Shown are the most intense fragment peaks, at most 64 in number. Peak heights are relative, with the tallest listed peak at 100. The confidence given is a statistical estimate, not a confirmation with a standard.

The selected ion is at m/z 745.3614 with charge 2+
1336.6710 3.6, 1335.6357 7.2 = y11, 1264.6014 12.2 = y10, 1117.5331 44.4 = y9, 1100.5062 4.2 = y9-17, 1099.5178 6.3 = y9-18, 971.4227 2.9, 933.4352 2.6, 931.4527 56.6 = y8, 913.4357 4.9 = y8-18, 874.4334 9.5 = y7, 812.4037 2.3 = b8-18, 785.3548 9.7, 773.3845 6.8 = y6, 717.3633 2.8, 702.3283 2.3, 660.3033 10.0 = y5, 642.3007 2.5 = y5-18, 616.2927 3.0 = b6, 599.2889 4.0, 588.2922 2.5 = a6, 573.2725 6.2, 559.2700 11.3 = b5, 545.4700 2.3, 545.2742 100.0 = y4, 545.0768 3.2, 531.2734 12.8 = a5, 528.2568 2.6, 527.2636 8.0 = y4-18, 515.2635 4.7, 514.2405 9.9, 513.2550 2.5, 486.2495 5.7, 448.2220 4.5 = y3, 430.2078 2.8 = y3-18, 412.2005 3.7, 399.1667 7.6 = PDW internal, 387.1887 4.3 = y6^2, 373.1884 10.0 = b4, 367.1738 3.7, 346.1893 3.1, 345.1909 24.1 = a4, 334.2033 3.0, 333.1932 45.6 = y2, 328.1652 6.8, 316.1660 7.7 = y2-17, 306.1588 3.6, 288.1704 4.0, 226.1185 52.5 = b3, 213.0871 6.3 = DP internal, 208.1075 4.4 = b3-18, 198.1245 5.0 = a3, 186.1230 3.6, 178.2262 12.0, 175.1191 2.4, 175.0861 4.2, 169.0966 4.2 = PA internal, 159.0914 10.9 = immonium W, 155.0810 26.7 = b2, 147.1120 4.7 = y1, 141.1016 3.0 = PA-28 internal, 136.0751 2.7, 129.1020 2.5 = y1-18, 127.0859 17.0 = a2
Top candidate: GPAFWGTLDPDWK [secure, 99%]
Matched intensity: 82% | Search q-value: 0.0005 | Precursor neutral mass: 1488.708 Da

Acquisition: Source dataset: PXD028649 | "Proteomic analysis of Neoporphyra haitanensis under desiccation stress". Species sampled: Pyropia haitanensis. Sample details: material: thalli; treatment: desiccation to 5% relative water content. The protease used was trypsin. For these measurements the instrument was Orbitrap Fusion Lumos and fragmentation was done by HCD.